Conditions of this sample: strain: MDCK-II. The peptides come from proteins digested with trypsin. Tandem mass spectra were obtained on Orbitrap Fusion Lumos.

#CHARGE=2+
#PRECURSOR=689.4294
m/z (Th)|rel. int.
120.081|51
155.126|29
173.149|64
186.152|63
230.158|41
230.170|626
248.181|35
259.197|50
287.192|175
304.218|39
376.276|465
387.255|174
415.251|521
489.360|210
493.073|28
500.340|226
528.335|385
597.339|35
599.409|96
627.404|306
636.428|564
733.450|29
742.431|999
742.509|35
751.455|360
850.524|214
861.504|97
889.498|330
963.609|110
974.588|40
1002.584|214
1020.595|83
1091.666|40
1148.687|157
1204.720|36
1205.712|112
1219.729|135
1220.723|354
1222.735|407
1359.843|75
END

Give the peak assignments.
120.081 immonium F, 230.170 cleaved tag, 259.197 a1, 287.192 b1, 376.276 y1, 387.255 a2, 415.251 b2, 489.360 y2, 500.340 a3, 528.335 b3, 599.409 a4, 627.404 b4, 636.428 y3, 733.450 y4-H2O, 742.431 b5, 751.455 y4, 850.524 y5, 861.504 a6, 889.498 b6, 963.609 y6, 974.588 a7, 1002.584 b7, 1091.666 y7

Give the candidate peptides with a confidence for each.
(+229.16)-GQLVDFLK(+229.16) (99%)

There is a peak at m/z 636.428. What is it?
m/z 636.428, ion y3, the last 3 residues (FLK), charge 1+.

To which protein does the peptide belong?
Cyclin-G-associated kinase (GAK, A0A8I3MIP1), residues 386 to 393.

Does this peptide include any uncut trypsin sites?
The peptide contains none.